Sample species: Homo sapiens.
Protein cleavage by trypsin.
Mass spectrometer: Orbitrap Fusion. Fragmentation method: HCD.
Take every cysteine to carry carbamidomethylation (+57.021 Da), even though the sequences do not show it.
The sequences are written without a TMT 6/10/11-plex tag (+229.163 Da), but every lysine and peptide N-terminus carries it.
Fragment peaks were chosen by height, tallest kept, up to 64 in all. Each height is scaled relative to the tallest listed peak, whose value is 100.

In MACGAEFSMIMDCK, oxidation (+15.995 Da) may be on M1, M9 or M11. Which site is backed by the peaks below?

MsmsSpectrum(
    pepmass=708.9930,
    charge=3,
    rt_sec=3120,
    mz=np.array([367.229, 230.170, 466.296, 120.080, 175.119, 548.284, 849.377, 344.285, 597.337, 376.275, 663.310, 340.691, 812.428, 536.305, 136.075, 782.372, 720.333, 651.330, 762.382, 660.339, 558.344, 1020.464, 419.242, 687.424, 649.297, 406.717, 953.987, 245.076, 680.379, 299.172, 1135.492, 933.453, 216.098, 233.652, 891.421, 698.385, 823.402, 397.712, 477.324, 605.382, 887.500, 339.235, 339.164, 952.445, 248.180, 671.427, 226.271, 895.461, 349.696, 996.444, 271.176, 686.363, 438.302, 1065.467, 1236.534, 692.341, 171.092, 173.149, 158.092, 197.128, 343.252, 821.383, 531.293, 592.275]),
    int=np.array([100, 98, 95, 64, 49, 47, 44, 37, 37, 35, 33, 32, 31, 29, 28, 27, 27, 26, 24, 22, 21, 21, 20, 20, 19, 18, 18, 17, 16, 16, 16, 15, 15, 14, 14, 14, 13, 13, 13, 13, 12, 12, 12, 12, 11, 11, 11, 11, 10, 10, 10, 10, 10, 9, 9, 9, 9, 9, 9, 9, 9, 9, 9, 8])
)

site: M9 | peptide: MACGAEFSM[Oxidation]IMDCK. M9 accounts for y4 at 782.372 and y5 at 895.461, which M11 cannot do. b4 at 649.297, b5 at 720.333 and b6 at 849.377 will fit M9 but will not fit M1.

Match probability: 99%
Annotated peaks: 230.170 (tag ion); 120.080 (imm(F)); 849.377 (b6); 376.275 (y1); 536.305 (y2); 782.372 (y4); 720.333 (b5); 651.330 (y3); 649.297 (b4); 895.461 (y5); 996.444 (b7); 1065.467 (b8-H2O); 692.341 (a5); 821.383 (a6); 592.275 (b3)